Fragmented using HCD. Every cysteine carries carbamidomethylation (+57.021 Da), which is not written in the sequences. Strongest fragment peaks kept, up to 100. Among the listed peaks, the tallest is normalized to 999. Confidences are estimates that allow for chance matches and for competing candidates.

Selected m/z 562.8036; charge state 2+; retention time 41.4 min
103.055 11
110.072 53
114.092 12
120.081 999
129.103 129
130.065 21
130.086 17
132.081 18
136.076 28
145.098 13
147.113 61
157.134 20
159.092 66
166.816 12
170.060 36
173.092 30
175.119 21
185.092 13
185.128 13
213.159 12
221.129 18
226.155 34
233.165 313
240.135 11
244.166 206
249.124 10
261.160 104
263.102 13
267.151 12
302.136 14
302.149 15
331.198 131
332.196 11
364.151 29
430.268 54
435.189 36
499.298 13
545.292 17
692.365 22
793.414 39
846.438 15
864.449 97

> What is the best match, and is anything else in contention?
FLATFDVSPK - secure

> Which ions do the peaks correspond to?
120.081 -> imm. F, 233.165 -> a2, 244.166 -> y2, 331.198 -> y3, 129.103 -> y1-18, 261.160 -> b2, 864.449 -> y8, 147.113 -> y1, 430.268 -> y4, 793.414 -> y7, 435.189 -> int. ATFD, 226.155 -> y2-18, 173.092 -> int. AT, 364.151 -> int. TFD, 692.365 -> y6, 157.134 -> int. LA-28, 221.129 -> int. TF-28, 130.086 -> y1-17, 545.292 -> y5, 846.438 -> y8-18, 302.136 -> int. DVS, 185.092 -> int. SP, 185.128 -> int. LA, 145.098 -> int. AT-28, 263.102 -> int. FD, 332.196 -> b3, 249.124 -> int. TF

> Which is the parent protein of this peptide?
Integrin alpha-X (ITGAX, P20702), residues 878 to 887.

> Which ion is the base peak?
The ion observed at m/z 120.081 is imm. F. It represents the immonium ion of phenylalanine.

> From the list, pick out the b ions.
b2 and b3.